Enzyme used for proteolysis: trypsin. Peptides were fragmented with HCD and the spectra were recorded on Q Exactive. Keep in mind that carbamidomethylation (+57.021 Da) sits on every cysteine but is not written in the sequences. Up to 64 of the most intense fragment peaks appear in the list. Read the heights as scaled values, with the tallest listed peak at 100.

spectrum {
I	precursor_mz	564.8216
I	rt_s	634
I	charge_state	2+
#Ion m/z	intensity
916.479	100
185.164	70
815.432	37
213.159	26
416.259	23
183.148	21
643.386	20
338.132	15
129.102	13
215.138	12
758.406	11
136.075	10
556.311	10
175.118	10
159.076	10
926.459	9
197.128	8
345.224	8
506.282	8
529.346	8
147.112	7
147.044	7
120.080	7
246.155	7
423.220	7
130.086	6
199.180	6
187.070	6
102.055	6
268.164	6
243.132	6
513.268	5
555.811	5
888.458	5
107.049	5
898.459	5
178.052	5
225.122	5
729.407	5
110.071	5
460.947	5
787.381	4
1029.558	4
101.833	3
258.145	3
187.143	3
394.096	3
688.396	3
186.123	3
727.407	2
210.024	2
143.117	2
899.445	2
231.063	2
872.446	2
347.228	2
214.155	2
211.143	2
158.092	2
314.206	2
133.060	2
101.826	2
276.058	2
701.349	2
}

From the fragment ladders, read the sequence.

Precursor (2+) at m/z 564.8216: neutral mass 1127.629 Da.

Beginning at water plus a proton (19.018), read the y ions from the C-terminus:
y1 175.118: +156.100 = R
y2 246.155: +71.037 = A
y3 345.224: +99.069 = V
y4 416.259: +71.035 = A
y5 529.346: +113.087 = L/I
y6 643.386: +114.040 = N
y7 758.406: +115.020 = D
y8 815.432: +57.026 = G
y9 916.479: +101.047 = T
y10 1029.558: +113.079 = L/I
Mass difference, last y ion to MH+: 99.08 = V

Here is the b series, read from the N-terminus and starting from a proton (1.007):
b2 213.159: +212.152 = possibly L/I + V
b3 314.206: +101.047 = T

Peptide matched to the spectrum: VLTGDNLAVAR, computed mass 1127.630 Da. Caveat: nothing in these steps tells L from I.

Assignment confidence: 0.99
Explained peaks: 175.118: y1 | 246.155: y2 | 345.224: y3 | 416.259: y4 | 529.346: y5 | 643.386: y6 | 758.406: y7 | 815.432: y8 | 916.479: y9 | 1029.558: y10 | 213.159: b2 | 314.206: b3 | 158.092: y1-NH3 | 506.282: y10-H2O(2+) | 185.164: a2 | 555.811: parent-H2O(2+) | 556.311: parent-NH3(2+) | 159.076: int TG | 187.143: int LT-CO | 197.128: int LT-H2O | 215.138: int LT